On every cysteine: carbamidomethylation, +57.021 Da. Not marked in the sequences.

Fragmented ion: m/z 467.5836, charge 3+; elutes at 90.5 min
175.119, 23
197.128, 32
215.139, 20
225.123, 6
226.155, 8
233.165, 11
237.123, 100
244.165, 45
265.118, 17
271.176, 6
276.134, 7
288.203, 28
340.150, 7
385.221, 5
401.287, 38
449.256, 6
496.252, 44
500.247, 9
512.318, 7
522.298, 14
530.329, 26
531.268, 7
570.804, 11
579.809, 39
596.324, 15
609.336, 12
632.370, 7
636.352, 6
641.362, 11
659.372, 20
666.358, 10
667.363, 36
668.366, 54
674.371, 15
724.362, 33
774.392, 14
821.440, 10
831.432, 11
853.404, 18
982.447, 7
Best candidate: EIDRIDEEILR
Estimated probability: 0.99
Competing matches: nothing close
Theoretical neutral mass: 1399.7307 Da; From protein: Bifunctional chorismate mutase/prephenate dehydratase (pheA, O67085); Location: 10-20; Organism: Aquifex aeolicus
Peaks accounted for:
175.119, 23 = y1
197.128, 32 = n/a
215.139, 20 = a2
225.123, 6 = b2-H2O
226.155, 8 = n/a
233.165, 11 = n/a
237.123, 100 = n/a
244.165, 45 = n/a
265.118, 17 = n/a
271.176, 6 = y2-NH3
276.134, 7 = n/a
288.203, 28 = y2
340.150, 7 = b3-H2O
385.221, 5 = IDR internal
401.287, 38 = y3
449.256, 6 = n/a
496.252, 44 = b4-H2O
500.247, 9 = DRID internal
512.318, 7 = y4-H2O
522.298, 14 = y8^2
530.329, 26 = y4
531.268, 7 = n/a
570.804, 11 = y9-H2O^2
579.809, 39 = y9^2
596.324, 15 = n/a
609.336, 12 = b5-H2O
632.370, 7 = n/a
636.352, 6 = y10^2
641.362, 11 = y5-H2O
659.372, 20 = y5
666.358, 10 = n/a
667.363, 36 = n/a
668.366, 54 = n/a
674.371, 15 = n/a
724.362, 33 = b6-H2O
774.392, 14 = y6
821.440, 10 = n/a
831.432, 11 = n/a
853.404, 18 = b7-H2O
982.447, 7 = b8-H2O

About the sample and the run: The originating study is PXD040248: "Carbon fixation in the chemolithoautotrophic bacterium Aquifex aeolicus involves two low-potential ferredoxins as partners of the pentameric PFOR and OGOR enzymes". Sample origin: Aquifex aeolicus. Sample details: strain: VF5; material: cells; medium: SME mineral medium with H2/CO2 and thiosulfate; time: late exponential phase; extract: soluble fraction. Digested with trypsin. How were the spectra acquired? On Q Exactive, using HCD.